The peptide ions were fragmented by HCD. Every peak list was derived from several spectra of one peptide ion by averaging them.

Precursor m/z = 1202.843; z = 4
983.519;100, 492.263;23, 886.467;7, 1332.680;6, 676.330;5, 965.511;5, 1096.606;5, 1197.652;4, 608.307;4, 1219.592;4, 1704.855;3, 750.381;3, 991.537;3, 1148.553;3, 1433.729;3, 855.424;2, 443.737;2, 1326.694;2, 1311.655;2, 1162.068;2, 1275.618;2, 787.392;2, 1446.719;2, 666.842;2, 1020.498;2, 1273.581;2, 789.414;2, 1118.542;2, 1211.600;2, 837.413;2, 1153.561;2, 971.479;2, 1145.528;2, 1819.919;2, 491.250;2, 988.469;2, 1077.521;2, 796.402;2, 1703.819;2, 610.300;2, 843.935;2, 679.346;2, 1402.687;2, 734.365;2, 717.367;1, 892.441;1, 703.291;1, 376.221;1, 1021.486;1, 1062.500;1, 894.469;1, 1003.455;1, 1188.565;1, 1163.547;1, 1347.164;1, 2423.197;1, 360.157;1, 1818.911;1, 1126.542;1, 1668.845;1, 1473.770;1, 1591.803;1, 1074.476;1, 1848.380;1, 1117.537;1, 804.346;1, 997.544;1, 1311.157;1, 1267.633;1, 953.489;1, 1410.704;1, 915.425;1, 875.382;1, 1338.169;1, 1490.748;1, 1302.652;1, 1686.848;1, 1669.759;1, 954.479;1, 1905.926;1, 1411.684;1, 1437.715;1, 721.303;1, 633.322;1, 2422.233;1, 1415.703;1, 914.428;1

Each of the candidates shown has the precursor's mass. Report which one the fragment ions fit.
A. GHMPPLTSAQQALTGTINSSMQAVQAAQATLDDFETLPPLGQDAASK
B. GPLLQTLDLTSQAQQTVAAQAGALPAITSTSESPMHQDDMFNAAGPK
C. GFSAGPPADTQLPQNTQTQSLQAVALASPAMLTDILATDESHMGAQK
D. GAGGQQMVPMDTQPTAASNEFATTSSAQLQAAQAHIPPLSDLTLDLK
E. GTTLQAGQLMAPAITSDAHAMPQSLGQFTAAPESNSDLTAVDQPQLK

Option: A; peptide: GHMPPLTSAQQALTGTINSSMQAVQAAQATLDDFETLPPLGQDAASK.

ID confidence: 99%
Matched peaks: 376.221: y4; 491.250: y5 +D; 676.330: y7 +GQ; 789.414: y8 +L; 886.467: y9 +P; 443.737: y9^2; 983.519: y10 +P; 492.263: y10^2; 1096.606: y11 +L; 1197.652: y12 +T; 1326.694: y13 +E; 1473.770: y14 +F; 1703.819: y16 +DD; 633.322: b6; 734.365: b7 +T; 892.441: b9 +SA; 1020.498: b10 +Q; 1148.553: b11 +Q; 1219.592: b12 +A; 610.300: b12^2; 1332.680: b13 +L; 666.842: b13^2; 1433.729: b14 +T; 717.367: b14^2; 1490.748: b15 +G; 1591.803: b16 +T; 796.402: b16^2; 1818.911: b18 +IN; 953.489: b19^2 +S; 1126.542: b22^2 +SMQ; 1162.068: b23^2 +A; 1211.600: b24^2 +V; 1275.618: b25^2 +Q; 1311.157: b26^2 +A; 1410.704: b28^2 +AQ; 965.511: y10-H2O; 1415.703: b14-H2O; 787.392: b16-H2O^2; 843.935: b17-H2O^2; 1117.537: b22-H2O^2; 1153.561: b23-NH3^2; 1338.169: b27-NH3^2; 1437.715: b29-NH3^2; 1848.380: b36-NH3^2; 608.307: internal-PPLGQD; 1021.486: b10 M+1; 1311.655: b26^2 M+1; 1819.919: b18 M+1